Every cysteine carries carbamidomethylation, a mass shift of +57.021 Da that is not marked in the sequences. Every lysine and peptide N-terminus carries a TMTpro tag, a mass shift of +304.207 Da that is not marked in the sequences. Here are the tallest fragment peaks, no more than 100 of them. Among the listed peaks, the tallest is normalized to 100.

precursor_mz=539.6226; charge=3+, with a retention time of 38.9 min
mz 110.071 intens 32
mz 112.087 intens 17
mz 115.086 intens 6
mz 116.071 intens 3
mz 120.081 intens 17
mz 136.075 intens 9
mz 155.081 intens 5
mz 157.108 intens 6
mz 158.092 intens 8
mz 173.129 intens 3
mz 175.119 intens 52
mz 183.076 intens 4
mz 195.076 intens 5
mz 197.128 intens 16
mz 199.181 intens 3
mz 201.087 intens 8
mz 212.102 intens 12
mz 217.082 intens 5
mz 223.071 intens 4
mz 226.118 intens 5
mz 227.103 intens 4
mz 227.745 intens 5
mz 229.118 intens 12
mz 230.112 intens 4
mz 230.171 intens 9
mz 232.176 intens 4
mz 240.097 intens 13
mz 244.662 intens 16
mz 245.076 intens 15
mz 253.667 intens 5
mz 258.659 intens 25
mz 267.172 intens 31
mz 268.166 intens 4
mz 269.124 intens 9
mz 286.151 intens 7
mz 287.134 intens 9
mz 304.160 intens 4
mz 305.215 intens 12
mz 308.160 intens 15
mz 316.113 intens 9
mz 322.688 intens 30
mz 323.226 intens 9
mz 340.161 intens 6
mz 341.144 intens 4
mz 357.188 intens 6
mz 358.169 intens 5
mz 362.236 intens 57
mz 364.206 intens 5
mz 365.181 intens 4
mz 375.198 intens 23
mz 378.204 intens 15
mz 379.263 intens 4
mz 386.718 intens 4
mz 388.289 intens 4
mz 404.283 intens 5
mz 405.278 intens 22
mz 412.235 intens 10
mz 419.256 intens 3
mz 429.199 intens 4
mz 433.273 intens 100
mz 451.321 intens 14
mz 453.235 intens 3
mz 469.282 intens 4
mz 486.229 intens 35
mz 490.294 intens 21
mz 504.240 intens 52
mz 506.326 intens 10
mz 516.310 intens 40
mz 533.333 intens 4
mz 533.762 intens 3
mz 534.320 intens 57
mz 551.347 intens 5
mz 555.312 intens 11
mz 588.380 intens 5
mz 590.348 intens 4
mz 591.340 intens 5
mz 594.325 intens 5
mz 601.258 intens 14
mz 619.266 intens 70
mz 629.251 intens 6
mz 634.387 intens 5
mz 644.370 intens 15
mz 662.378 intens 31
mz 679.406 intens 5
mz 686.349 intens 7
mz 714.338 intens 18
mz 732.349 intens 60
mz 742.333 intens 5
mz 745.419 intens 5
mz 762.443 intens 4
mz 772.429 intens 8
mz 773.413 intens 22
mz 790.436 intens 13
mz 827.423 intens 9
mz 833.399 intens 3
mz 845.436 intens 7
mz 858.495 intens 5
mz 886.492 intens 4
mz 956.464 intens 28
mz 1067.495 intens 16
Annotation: nothing assigned
Top candidate: no reliable match

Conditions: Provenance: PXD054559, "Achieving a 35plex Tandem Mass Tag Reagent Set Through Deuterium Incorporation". The material is from Homo sapiens. Recorded for this sample: material: cells. The sample was digested using trypsin. Tandem mass spectra were obtained by HCD.